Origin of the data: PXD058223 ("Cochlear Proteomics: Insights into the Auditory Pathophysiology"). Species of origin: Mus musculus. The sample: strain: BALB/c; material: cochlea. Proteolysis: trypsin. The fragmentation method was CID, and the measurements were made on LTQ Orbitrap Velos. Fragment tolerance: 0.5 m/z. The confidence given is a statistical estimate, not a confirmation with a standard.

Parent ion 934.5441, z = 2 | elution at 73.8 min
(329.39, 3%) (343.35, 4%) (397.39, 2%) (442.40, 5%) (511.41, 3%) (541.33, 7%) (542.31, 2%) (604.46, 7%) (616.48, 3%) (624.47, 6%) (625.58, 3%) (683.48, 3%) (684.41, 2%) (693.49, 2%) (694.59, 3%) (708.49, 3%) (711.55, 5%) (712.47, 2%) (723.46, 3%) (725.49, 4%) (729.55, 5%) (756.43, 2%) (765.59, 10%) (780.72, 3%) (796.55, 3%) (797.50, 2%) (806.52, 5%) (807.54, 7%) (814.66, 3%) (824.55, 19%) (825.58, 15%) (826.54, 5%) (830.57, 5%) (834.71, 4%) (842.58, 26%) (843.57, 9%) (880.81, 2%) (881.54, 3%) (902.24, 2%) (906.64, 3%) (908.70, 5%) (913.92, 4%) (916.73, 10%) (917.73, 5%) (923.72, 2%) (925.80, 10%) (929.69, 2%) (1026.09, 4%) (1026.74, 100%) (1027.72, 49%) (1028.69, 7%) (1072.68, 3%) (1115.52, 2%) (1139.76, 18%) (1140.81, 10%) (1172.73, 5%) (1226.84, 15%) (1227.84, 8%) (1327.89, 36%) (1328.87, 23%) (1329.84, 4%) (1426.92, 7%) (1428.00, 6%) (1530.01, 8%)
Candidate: VNDLVTSLPVTLELGAVK 0.99
Calculated monoisotopic mass: 1867.0666 Da
Precursor error: +3.8 ppm
Intensity explained: 66%
Backbone bonds with an ion: 7 of 17
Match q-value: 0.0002
Protein: Alpha-tectorin (Tecta, O08523)
Neutral mass: 1867.074 Da
Peak annotations: y10 = 1026.74; y10 iso1 = 1027.72; y13 = 1327.89; b8 = 842.58; y13 iso1 = 1328.87; b8-H2O = 824.55; y11 or b11 = 1139.76; y12 = 1226.84; precursor-H2O++ = 925.80; b8 iso1 = 843.57; y12 iso1 = 1227.84; y14 = 1426.92; b5 = 541.33; b6-H2O = 624.47; y14 iso1 = 1428.00; y8 = 830.57; b4 = 442.40; y6 = 616.48; a8 = 814.66; b6-H2O iso1 = 625.58; y9 = 929.69; b5 iso1 = 542.31